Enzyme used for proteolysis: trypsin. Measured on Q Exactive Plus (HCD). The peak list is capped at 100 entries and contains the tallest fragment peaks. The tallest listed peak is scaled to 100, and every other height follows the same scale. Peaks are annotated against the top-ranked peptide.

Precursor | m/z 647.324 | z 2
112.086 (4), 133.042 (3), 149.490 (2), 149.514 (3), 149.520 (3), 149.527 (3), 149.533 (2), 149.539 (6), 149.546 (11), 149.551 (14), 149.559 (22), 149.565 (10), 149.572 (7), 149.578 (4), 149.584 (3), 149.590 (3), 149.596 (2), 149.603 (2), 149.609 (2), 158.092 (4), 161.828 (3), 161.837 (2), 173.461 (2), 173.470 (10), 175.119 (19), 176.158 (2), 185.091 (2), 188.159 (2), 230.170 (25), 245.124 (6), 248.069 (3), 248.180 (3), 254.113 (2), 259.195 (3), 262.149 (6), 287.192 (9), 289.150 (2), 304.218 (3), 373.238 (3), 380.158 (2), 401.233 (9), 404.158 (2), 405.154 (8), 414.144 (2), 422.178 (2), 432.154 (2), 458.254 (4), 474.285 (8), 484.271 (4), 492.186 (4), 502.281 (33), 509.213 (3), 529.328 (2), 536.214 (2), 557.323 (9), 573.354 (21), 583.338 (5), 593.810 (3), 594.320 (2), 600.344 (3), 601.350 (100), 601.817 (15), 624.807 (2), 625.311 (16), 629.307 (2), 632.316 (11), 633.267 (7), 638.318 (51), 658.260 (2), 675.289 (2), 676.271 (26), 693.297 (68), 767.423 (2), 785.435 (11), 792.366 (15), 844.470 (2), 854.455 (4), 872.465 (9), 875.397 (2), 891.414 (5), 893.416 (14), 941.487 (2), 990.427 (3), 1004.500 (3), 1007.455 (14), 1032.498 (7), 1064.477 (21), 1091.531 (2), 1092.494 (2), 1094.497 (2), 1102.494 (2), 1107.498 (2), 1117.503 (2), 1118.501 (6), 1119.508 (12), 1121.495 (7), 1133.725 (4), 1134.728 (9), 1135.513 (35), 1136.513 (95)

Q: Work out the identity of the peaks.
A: 112.086 (imm. R-NH3), 133.042 (imm. C(cam)), 158.092 (y1-NH3), 175.119 (y1), 185.091 (internal-PS), 230.170 (whole tag), 245.124 (y2-NH3), 248.069 (internal-SC[+57.0215]), 259.195 (a1), 262.149 (y2), 287.192 (b1), 373.238 (a2), 401.233 (b2), 405.154 (y3-NH3), 422.178 (y3), 432.154 (internal-PSSC[+57.0215]), 474.285 (a3), 484.271 (b3-H2O), 492.186 (y4-NH3), 502.281 (b3), 509.213 (y4), 573.354 (a4), 583.338 (b4-H2O), 601.350 (b4), 638.318 (parent-H2O++), 675.289 (y6-H2O), 676.271 (y6-NH3), 693.297 (y6), 767.423 (b6-H2O), 785.435 (b6), 792.366 (y7), 844.470 (a7), 854.455 (b7-H2O), 872.465 (b7), 875.397 (y8-H2O), 893.416 (y8), 990.427 (y9-NH3), 1004.500 (a8), 1007.455 (y9), 1032.498 (b8), 1102.494 (b9-NH3)

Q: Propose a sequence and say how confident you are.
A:
1) [+229.1629]-GNTVPSSC[+57.0215]SR, 0.99

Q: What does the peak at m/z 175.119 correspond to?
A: Ion: y1. m/z: 175.119. Corresponds to the last residue (R), charge 1+.

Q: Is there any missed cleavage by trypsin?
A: Missed cleavages: none.

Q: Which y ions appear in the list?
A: y1, y2, y3, y4, y6, y7, y8 and y9.